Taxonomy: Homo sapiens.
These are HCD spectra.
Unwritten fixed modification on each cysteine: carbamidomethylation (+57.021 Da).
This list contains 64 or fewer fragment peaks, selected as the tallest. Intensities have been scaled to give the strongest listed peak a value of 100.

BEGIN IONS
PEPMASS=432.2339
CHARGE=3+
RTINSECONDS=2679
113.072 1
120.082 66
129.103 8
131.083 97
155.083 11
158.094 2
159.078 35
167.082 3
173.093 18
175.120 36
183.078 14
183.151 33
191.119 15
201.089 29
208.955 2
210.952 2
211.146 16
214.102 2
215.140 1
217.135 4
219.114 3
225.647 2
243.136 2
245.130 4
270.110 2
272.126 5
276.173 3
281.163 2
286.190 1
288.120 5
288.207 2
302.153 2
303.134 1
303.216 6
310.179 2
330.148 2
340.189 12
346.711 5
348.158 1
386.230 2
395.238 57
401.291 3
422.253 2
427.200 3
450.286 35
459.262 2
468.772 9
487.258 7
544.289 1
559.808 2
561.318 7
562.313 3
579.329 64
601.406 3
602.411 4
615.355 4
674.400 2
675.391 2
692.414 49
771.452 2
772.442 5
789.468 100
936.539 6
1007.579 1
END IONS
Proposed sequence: SAEAFPLEFKR (99%)
Mods: none
Formula: C60H91N15O17
Calculated monoisotopic mass: 1293.6717 Da
Precursor error: +6.3 ppm
Matched intensity: 93%
Cleavages seen: 9 of 10
From protein: Pro-opiomelanocortin (POMC, P01189)
Organism: Homo sapiens
Stretches of unproven order: S1-A2
Labelled peaks:
175.120 y1
303.216 y2
450.286 y3
225.647 y3^2
579.329 y4
692.414 y5
346.711 y5^2
789.468 y6
395.238 y6^2
936.539 y7
468.772 y7^2
1007.579 y8
159.078 b2
288.120 b3
158.094 y1-NH3
286.190 y2-NH3
217.135 y3-NH3^2
561.318 y4-H2O
281.163 y4-H2O^2
674.400 y5-H2O
675.391 y5-NH3
771.452 y6-H2O
772.442 y6-NH3
386.230 y6-H2O^2
559.808 y9-H2O^2
270.110 b3-H2O
131.083 a2
173.093 int AE-CO
183.078 int AE-H2O
183.151 int PL-CO
191.119 int AF-CO
201.089 int AE
211.146 int PL
215.140 int LE-CO
219.114 int AF
243.136 int LE
245.130 int FP
272.126 int AEA
276.173 int FK
330.148 int EAF-H2O
340.189 int PLE
348.158 int EAF
487.258 int FPLE
615.355 int PLEFK
120.082 imm F